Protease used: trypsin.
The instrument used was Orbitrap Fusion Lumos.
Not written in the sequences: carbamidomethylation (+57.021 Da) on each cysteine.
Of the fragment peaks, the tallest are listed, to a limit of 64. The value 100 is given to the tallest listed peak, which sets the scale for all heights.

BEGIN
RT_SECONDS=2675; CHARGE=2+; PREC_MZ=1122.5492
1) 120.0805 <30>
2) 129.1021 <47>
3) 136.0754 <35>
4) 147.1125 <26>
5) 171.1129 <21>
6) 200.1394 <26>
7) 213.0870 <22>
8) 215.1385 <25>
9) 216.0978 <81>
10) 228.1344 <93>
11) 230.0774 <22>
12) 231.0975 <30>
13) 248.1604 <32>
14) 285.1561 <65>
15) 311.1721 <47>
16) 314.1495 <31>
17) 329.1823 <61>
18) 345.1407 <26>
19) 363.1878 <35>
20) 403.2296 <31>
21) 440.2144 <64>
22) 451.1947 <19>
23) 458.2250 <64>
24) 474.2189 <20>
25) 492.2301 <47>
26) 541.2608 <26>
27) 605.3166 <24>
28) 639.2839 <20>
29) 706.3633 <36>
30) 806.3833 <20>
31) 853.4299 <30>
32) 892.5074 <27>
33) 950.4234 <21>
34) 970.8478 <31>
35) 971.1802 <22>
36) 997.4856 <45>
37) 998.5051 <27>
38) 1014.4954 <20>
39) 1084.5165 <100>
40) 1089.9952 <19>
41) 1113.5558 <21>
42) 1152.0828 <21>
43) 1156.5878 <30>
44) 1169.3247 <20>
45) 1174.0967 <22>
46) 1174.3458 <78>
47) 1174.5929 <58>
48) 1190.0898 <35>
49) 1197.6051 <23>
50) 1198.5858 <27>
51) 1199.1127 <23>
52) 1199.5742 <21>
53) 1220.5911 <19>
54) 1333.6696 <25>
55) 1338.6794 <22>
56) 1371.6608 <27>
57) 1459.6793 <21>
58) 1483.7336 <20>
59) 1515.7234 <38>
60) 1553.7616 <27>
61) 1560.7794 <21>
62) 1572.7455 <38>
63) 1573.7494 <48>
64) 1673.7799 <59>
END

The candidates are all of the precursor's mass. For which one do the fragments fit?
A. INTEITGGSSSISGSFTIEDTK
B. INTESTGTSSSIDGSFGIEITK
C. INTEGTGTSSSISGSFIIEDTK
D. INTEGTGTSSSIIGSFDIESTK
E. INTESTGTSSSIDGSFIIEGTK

A

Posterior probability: 0.99
Fragment annotation: y10 1084.5165; b2 228.1344; internal-NT 216.0978; b4-H2O 440.2144; b4 458.2250; b3 329.1823; y17 1673.7799; y16 isotope 1573.7494; y4 492.2301; y1-H2O 129.1021; b3-H2O 311.1721; y9 997.4856; y16 1572.7455; y15 1515.7234; y6 706.3633; y3 363.1878; y2 248.1604; internal-TE 231.0975; F immonium 120.0805; y7 853.4299; y13 1371.6608; internal-NTE 345.1407; y1 147.1125; a2 200.1394; internal-IT 215.1385; y5 605.3166; y11 1197.6051; internal-TE-H2O 213.0870; y4-H2O 474.2189